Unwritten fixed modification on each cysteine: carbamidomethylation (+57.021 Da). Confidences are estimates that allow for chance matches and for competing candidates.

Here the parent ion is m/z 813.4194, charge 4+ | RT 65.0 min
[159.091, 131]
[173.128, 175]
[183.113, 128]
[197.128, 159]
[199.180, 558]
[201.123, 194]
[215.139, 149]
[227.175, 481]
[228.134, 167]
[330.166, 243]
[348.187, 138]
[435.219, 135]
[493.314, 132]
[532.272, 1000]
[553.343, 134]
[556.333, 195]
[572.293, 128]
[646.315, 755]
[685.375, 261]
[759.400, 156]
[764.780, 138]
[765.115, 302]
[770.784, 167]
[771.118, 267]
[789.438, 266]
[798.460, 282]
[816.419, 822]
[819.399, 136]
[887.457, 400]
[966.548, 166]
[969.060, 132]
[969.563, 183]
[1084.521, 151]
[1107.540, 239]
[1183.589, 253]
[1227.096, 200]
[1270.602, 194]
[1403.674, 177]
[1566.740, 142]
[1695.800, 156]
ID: LILTDLEPALQYCTHLVYGYAGINPSSNK
Match probability: 0.90
Elemental formula: C147H228N36O45S
Matched intensity: 63%
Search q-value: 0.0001
Observed mass: 3249.648 Da
Residues whose order the peaks leave open: L3-D5, L6-E7, P8-A9, L10-V17, G19-Y20, S27-K29
Annotation: {"532.272": "y5", "816.419": "y8", "646.315": "y6", "199.180": "a2", "227.175": "b2", "887.457": "y9", "798.460": "b7", "330.166": "internal-LTD", "1107.540": "y11", "1227.096": "y22++", "556.333": "b5", "1270.602": "y12", "228.134": "internal-IN", "966.548": "b9", "197.128": "internal-LT-H2O", "759.400": "y7", "215.139": "internal-LT", "348.187": "y3", "435.219": "y4"}

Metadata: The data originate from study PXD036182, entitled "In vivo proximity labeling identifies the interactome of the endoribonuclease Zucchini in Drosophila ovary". Sampled organism(s): Drosophila melanogaster. The sample: material: ovary; genotype: transgenic Zucchini-TurboID; treatment: bait: Zucchini-TurboID; extract: streptavidin-enriched biotinylated peptides. enzyme=trypsin. Fragmentation by HCD; spectra measured on Orbitrap Eclipse.